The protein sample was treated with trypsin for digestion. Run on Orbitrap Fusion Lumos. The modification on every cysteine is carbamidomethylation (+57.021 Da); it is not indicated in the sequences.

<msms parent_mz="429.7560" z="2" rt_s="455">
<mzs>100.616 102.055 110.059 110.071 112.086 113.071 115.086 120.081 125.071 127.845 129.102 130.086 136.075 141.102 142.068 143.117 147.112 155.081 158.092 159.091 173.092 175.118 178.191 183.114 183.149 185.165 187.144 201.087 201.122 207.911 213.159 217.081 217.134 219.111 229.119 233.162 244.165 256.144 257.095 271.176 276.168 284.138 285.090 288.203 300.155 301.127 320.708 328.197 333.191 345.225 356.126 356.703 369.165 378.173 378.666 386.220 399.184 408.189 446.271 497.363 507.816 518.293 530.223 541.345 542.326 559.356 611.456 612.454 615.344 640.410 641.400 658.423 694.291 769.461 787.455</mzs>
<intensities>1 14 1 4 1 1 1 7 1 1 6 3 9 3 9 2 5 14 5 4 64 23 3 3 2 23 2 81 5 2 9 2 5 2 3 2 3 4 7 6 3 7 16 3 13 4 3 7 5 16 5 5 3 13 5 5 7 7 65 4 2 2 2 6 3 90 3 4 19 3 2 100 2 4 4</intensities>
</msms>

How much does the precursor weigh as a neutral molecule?
Computed: 857.497 Da. Method: (m/z − 1.00728) × 2.

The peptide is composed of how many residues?
8 residues in total.

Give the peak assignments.
175.118: y(1)
288.203: y(2)
345.225: y(3)
446.271: y(4)
559.356: y(5)
658.423: y(6)
201.087: b(2)
300.155: b(3)
158.092: y(1)-NH3
271.176: y(2)-NH3
328.197: y(3)-NH3
541.345: y(5)-H2O
542.326: y(5)-NH3
640.410: y(6)-H2O
641.400: y(6)-NH3
320.708: y(6)-H2O^2
769.461: y(7)-H2O
173.092: a(2)
185.165: VL-CO internal
201.122: EV-CO internal
213.159: VL internal
229.119: EV internal
102.055: Imm-E
112.086: Imm-R-NH3

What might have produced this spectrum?
AEVLTGLR - firm, 99%